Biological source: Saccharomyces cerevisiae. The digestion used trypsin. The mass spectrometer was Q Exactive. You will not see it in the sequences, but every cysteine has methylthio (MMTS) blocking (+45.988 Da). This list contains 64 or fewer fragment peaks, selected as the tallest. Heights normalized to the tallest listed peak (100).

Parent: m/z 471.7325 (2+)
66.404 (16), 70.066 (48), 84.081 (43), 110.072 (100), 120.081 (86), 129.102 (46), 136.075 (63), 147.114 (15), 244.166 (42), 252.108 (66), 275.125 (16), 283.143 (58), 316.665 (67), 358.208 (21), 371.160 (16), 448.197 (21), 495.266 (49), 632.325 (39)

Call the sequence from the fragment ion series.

Precursor m/z = 471.7325, charge = 2+, neutral mass = 941.450 Da.

For the y series, read from the C-terminus and start from water plus a proton (19.018):
y1 147.114: +128.096 = K
y2 244.166: +97.052 = P
y3 358.208: +114.042 = N
y4 495.266: +137.058 = H
y5 632.325: +137.059 = H
From: last y ion; to: whole peptide (MH+); difference: 310.13 = possibly F + Y (order not shown)

Sequence with mass gaps: [gap 310.13]HHNPK.

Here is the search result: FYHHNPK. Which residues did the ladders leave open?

310.13 Da is FY, whose residues add up to 310.132.
Whole peptide: calculated 941.451 Da, measured 941.450.

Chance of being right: 99%
Peak labels: imm. H = 110.072 | imm. F = 120.081 | y5 2+ = 316.665 | int. HN = 252.108 | imm. Y = 136.075 | a2 = 283.143 | y4 = 495.266 | imm. P = 70.066 | y1-H2O = 129.102 | imm. K-NH3 = 84.081 | y2 = 244.166 | y5 = 632.325 | y3 = 358.208 | b3 = 448.197 | int. HH = 275.125 | y1 = 147.114